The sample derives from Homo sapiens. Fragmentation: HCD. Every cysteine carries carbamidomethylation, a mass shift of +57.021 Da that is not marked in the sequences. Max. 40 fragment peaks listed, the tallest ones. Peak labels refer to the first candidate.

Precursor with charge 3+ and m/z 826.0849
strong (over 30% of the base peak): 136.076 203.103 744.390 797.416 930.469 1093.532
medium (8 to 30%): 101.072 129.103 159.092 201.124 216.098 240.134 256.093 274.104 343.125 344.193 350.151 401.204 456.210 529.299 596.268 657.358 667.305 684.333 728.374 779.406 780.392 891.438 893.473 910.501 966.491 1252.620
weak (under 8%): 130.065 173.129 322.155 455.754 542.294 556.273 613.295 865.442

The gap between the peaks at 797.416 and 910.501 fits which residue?
That is a gap of 113.085, so it matches leucine or isoleucine (L/I) (residue mass 113.084).

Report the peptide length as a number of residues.
The peptide has 22 residues.

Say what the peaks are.
| m/z | ion |
|---|---|
| 203.10 | y2 +PS |
| 401.20 | y4 +PT |
| 529.30 | y5 +K |
| 657.36 | y6 +Q |
| 744.39 | y7 +S |
| 930.47 | y8 +W |
| 1093.53 | y9 +Y |
| 613.30 | b5 |
| 684.33 | b6 +A |
| 797.42 | b7 +I |
| 910.50 | b8 +I |
| 596.27 | b5-NH3 |
| 667.31 | b6-NH3 |
| 779.41 | b7-H2O |
| 780.39 | b7-NH3 |
| 893.47 | b8-NH3 |
| 1252.62 | b12-H2O |
| 101.07 | a1 |
| 173.13 | int IS-CO |
| 201.12 | int IS |
| 216.10 | int SQ |
| 256.09 | int SGE-H2O |
| 274.10 | int SGE |
| 322.16 | int YW-CO |
| 344.19 | int SQK |
| 350.15 | int YW |
| 136.08 | imm. Y |
| 159.09 | imm. W |

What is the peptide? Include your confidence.
  QLDQQAIISGESIYWSQKPTPS - almost certain

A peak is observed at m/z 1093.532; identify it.
Ion y9 is the peak at m/z 1093.532: the last 9 residues (YWSQKPTPS), charge 1+.